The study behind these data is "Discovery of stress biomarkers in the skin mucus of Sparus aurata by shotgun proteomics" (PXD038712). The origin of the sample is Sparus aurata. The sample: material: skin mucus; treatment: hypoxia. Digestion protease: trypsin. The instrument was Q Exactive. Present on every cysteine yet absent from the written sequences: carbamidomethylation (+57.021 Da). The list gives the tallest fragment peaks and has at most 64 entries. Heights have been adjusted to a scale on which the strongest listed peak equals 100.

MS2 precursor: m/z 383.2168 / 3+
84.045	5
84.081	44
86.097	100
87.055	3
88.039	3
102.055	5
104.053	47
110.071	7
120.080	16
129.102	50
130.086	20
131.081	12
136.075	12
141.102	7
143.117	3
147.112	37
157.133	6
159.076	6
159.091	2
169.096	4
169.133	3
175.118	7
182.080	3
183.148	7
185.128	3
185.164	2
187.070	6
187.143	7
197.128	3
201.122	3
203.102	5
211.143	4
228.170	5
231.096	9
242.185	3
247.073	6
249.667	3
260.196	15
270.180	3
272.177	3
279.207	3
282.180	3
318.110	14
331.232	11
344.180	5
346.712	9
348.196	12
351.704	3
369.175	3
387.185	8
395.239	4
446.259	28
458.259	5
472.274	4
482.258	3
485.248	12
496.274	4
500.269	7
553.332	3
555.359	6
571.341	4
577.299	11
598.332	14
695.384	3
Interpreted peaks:
| m/z | ion |
|---|---|
| 147.11 | y1 |
| 260.20 | y2 |
| 331.23 | y3 |
| 446.26 | y4 |
| 577.30 | y5 |
| 228.17 | b2 |
| 458.26 | b4 |
| 571.34 | b5 |
| 129.10 | y1-H2O |
| 130.09 | y1-NH3 |
| 242.19 | y2-H2O |
| 211.14 | b2-NH3 |
| 553.33 | b5-H2O |
| 157.13 | int(AI-CO) |
| 159.08 | int(DA-CO) |
| 185.13 | int(AI) |
| 187.07 | int(DA) |
| 203.10 | int(TE-CO) |
| 231.10 | int(TE) |
| 247.07 | int(MD) |
| 318.11 | int(MDA) |
| 344.18 | int(TEL) |
| 472.27 | int(KTEL) |
| 84.05 | imm. E-H2O |
| 84.08 | imm. K-NH3 |
| 86.10 | imm. L/I |
| 88.04 | imm. D |
| 102.06 | imm. E |
| 104.05 | imm. M |
Candidate: VKTELMDAIK, 99%
Molecular formula: C50H90N12O16S; Monoisotopic mass: 1146.6318 Da; Precursor mass error: -2.8 ppm; Matched intensity: 70%; Bond coverage: 7 of 9; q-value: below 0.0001; Protein: 26S proteasome non-ATPase regulatory subunit 6 (PSMD6, A0A671UKP9); Position in protein: 58-67; Stretches of unproven order: V1-K2, T3-E4